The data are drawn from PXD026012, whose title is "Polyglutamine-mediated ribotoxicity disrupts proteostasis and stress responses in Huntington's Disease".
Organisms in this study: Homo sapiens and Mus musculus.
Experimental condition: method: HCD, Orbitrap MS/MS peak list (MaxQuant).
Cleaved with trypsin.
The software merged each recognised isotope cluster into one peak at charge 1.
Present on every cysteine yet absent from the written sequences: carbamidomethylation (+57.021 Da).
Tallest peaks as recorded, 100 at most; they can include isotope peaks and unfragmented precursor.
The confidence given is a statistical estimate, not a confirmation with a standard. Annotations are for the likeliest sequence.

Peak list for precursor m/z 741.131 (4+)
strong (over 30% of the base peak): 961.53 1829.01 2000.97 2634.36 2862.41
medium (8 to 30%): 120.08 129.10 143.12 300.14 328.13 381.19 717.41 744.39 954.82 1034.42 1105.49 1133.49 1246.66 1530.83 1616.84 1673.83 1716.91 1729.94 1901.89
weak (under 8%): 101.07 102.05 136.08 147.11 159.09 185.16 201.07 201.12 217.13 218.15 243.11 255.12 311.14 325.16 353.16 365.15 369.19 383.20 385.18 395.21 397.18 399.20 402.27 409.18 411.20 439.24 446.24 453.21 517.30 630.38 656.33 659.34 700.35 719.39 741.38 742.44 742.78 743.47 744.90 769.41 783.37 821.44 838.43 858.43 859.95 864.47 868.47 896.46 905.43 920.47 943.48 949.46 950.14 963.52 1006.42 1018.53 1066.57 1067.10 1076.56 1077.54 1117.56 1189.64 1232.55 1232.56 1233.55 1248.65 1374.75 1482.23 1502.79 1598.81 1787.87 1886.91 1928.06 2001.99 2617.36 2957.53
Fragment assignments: -
Proposed sequence: none found
Observed mass: 2960.495 Da